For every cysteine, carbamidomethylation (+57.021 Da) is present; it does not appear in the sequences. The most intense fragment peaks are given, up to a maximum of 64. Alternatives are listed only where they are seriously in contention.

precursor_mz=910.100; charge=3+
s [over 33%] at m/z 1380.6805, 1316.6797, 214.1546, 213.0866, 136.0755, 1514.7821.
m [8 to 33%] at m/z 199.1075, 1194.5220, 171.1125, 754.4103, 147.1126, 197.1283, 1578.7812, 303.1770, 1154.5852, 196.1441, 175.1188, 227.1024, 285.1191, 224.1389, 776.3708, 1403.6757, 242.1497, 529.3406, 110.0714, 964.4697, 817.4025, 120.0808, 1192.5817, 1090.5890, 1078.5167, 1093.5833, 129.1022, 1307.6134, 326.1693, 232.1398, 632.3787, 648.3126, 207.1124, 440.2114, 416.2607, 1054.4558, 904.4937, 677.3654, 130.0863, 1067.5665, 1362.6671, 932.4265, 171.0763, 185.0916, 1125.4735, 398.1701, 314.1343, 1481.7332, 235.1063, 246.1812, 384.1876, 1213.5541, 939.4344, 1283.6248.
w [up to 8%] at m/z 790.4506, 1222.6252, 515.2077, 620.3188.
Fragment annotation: 147.1126 = y1 +K, 246.1812 = y2 +V, 817.4025 = y7, 964.4697 = y8 +F, 1078.5167 = y9 +N, 1403.6757 = y12 +PDL, 235.1063 = b2 +AY, 398.1701 = b3 +Y, 648.3126 = b5 +LH, 776.3708 = b6 +Q, 939.4344 = b7 +Y, 1054.4558 = b8 +D, 129.1022 = y1-H2O, 130.0863 = y1-NH3, 1194.5220 = b10-H2O, 1307.6134 = b11-H2O, 207.1124 = a2, 620.3188 = a5, 326.1693 = LPD internal, 440.2114 = PDLN internal, 110.0714 = immonium H, 120.0808 = immonium F, 136.0755 = immonium Y
Possible sequences:
1) AYYLHQYDASLPDLNFNNDEVVK (prob. 99%)
Modifications: none; Elemental formula: C124H178N30O40; Calculated mass: 2727.2817 Da; Bond coverage: 12 of 22; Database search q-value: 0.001; Neutral mass: 2727.278 Da; Order not fixed by the main ion series: A1-Y2, L4-H5, A9-L11, P12-L14, N17-V21

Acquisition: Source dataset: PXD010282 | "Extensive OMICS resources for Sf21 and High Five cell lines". Species listed for the study: Spodoptera frugiperda and Trichoplusia ni. Recorded for this sample: strain: Sf21; material: cells; extract: tryptic peptides, high pH reversed-phase prefractionated; method: MaxQuant Andromeda peak list, HCD FTMS. Proteins were cut into peptides with trypsin. Multiply charged fragments may be listed at their singly charged m/z, since the data were charge-deconvoluted.